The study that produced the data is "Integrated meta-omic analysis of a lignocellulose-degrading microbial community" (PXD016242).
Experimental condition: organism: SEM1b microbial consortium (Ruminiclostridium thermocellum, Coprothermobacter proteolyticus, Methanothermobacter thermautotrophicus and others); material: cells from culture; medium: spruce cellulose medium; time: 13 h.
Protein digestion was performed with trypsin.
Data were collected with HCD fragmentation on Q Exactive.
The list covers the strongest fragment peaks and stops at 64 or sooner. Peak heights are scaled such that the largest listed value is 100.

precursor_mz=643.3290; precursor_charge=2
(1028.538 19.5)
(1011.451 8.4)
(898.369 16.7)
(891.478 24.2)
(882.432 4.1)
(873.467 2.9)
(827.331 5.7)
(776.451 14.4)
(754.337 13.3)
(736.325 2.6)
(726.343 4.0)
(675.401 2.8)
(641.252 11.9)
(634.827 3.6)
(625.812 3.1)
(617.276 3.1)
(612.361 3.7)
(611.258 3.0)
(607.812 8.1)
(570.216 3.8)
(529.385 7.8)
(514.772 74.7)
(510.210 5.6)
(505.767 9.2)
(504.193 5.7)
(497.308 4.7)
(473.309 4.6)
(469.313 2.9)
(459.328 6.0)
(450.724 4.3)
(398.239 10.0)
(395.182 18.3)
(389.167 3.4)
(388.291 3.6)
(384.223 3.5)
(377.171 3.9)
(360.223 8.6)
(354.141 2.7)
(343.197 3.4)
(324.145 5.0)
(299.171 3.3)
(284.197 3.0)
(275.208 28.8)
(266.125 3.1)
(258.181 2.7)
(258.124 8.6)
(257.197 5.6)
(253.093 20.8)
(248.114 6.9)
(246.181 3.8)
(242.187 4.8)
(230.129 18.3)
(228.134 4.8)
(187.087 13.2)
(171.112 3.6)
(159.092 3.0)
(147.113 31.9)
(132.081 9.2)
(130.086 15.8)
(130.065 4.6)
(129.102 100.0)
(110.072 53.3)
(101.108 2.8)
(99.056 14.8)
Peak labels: y1 = 147.113, y2 = 275.208, y3 = 388.291, y4 = 459.328, y6 = 675.401, y7 = 776.451, y8 = 891.478, y9 = 1028.538, y9^2+ = 514.772, y10^2+ = 607.812, b2 = 258.124, b3 = 395.182, b4 = 510.210, b5 = 611.258, b7 = 827.331, b8 = 898.369, b9 = 1011.451, y1-H2O = 129.102, y1-NH3 = 130.086, y2-H2O = 257.197, y2-NH3 = 258.181, y8-H2O = 873.467, y9-H2O^2+ = 505.767, b3-H2O = 377.171, a2 = 230.129, int(IK) = 242.187, int(HD) = 253.093, int(WH) = 324.145, int(HDT) = 354.141, int(TSEA) = 389.167, imm. K = 101.108, imm. H = 110.072, imm. W = 159.092
Best match: AWHDTSEAIKK
Estimated probability: 0.99
Lower-ranked matches: nothing close
Elemental formula: C57H88N16O18
Monoisotopic mass: 1284.6463 Da
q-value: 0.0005
Source protein: Alkyl hydroperoxide reductase C (Cthe_1965, A3DGV4)
Location: 81-91
Precursor neutral mass: 1284.643 Da